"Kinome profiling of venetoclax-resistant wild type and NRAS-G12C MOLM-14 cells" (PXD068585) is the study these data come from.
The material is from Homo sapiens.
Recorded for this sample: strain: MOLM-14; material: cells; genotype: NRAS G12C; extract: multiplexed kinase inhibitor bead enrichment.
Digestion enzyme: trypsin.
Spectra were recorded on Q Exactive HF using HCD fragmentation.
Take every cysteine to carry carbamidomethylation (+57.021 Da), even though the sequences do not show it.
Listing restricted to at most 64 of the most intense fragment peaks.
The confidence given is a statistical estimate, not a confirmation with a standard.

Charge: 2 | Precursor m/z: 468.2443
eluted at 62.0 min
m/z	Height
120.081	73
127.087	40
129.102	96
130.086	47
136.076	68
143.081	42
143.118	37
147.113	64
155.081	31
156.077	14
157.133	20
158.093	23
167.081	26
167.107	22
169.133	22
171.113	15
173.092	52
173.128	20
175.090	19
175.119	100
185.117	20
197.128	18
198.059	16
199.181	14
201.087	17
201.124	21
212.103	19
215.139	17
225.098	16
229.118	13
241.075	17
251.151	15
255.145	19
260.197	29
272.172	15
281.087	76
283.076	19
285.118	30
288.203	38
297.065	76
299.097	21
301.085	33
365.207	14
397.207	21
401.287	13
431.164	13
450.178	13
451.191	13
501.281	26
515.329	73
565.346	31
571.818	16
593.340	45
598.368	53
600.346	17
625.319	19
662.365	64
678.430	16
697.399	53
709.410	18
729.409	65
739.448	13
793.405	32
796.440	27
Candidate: AAMM(+15.99)NLLR
Estimated probability: 98%
Mods: oxidation on M4
Monoisotopic mass: 934.4728 Da
Precursor mass error: +1.3 ppm
Bond coverage: 6 of 7
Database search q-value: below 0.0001
Protein match: Inhibitor of nuclear factor kappa-B kinase subunit beta (IKBKB, O14920)
Protein's organism: Homo sapiens
Stretches of unproven order: none
Peak identities: 175.119 y1 | 515.329 y4 | 729.409 y6-CH4SO | 662.365 y5 | 598.368 y5-CH4SO | 143.081 b2 | 288.203 y2 | 793.405 y6 | 158.093 y1-NH3 | 397.207 y6^2 | 365.207 y6-CH4SO^2 | 401.287 y3
Probably co-isolated: RPEPIIPVTQPR, charge 3, m/z 468.28; its peaks: 272.172 y2 | 501.281 y4 | 593.340 b5 | 600.346 y5 | 697.399 y6